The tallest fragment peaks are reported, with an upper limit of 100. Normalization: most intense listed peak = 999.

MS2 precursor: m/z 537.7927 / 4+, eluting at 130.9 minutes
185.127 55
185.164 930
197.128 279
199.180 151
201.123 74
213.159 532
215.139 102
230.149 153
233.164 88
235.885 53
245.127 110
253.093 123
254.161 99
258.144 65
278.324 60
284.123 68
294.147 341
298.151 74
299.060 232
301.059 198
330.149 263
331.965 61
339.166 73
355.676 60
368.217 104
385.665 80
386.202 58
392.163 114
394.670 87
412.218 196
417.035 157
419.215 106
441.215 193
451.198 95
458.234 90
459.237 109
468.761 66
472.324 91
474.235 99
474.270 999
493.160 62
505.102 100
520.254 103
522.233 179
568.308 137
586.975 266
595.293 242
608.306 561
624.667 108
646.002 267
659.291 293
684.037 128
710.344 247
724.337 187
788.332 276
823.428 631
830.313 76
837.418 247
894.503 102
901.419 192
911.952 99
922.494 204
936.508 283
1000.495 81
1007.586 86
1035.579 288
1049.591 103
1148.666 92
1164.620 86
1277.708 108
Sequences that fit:
* VLIPRPETELVLEHAM(ox)ER, 99%
PTMs: oxidation on M16; Mass error: +0.4 ppm; Taxon: Chlorobaculum tepidum; Precursor neutral mass: 2147.142 Da; Order not shown by the fragments: V1-L2, P4-E9, M16-R18
Fragment annotation:
a2	185.164
y15³⁺	608.306
b2	213.159
y5	659.291
b9	1035.579
y6	788.332
y16³⁺	646.002
y5²⁺	330.149
y7-CH4SO	837.418
int PRPETE	710.344
y5-CH4SO	595.293
y7	901.419
y6-CH4SO	724.337
y4	522.233
y15²⁺	911.952
y3	451.198
b10	1148.666
y4-CH4SO	458.234
y6²⁺	394.670
a9	1007.586
y6-H2O²⁺	385.665
y5-CH4SO²⁺	298.151

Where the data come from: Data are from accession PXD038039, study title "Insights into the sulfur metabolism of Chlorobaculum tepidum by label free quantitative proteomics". The origin of the sample is Chlorobaculum tepidum TLS. The sample: material: whole cell lysate; time: 20 hours post incubation. The digest was prepared with trypsin. Fragment ions were generated by HCD.